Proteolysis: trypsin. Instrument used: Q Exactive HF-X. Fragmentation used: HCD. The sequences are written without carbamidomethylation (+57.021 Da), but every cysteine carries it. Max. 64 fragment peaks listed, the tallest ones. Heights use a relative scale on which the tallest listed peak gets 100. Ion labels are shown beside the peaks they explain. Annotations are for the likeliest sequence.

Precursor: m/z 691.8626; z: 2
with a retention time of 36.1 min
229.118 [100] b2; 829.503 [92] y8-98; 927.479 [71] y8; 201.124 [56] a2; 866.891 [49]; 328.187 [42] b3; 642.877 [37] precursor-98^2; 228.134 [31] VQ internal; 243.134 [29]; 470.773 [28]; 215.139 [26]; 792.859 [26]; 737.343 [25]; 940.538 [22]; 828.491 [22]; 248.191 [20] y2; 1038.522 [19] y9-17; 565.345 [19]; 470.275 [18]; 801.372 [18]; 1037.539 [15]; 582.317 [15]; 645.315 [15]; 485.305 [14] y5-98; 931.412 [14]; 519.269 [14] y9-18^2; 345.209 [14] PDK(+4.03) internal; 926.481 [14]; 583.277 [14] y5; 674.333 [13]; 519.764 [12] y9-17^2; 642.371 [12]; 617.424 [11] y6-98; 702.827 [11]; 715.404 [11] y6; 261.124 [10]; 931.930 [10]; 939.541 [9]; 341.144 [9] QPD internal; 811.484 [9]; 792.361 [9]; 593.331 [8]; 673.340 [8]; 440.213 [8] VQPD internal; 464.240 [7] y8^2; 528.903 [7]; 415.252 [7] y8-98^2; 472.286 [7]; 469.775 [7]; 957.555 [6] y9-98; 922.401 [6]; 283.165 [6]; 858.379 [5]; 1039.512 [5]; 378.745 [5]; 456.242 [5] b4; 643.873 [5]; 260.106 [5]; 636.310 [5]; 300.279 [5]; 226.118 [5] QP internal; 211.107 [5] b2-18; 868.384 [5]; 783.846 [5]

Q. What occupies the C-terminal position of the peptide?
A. That is lysine (K).

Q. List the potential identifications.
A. DLVQPDK(+4.03)PAS(+79.97)PK(+4.03)
P(correct): 99%
Also possible: none

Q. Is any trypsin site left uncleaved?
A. It has none.

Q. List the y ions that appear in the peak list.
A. y2, y5, y6 and y8.